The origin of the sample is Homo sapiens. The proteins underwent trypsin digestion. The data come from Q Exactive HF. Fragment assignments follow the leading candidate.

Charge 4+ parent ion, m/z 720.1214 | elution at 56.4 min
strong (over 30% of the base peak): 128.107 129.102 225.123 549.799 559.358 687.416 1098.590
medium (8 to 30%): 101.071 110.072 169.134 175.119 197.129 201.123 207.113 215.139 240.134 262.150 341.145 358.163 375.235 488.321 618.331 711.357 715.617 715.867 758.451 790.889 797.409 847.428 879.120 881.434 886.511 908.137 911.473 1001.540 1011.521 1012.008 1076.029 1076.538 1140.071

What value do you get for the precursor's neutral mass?
Neutral mass: 2876.456 Da; formula: (m/z − 1.00728) × 4.

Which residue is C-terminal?
Arginine [R].

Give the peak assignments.
y1 +R 175.12 | y2 +S 262.15 | y3 +L 375.24 | y4 +I 488.32 | y5 +A 559.36 | y6 +Q 687.42 | y7 +A 758.45 | y8 +Q 886.51 | y9 +D 1001.54 | y10 +P 1098.59 | y10++ 549.80 | y11++ +H 618.33 | y14++ +ESE 790.89 | y15++ +L 847.43 | y16++ +K 911.47 | y18++ +AE 1011.52 | y19++ +E 1076.03 | y20++ +K 1140.07 | y23+++ +DLQ 879.12 | y24+++ +S 908.14 | b3 +[Acetyl]-LSD 358.16 | b2-H2O 225.12 | b15-H2O++ 881.43 | a1 128.11 | a2 215.14 | precursor-H2O++++ 715.62 | precursor-NH3++++ 715.87 | int LS 201.12 | int PDQ 341.15 | Q immonium 101.07 | H immonium 110.07 | y19++ isotope 1076.54

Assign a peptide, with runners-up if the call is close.
[Acetyl]-LSDLQKEAEKLESEHPDQAQAILSR (confidence 85%)

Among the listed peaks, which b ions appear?
b3.

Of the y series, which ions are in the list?
y1, y2, y3, y4, y5, y6, y7, y8, y9, y10, y11, y14, y15, y16, y18, y19, y20, y23 and y24.

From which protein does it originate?
Spectrin beta chain, non-erythrocytic 1 (SPTBN1, Q01082), residues 1012 to 1036.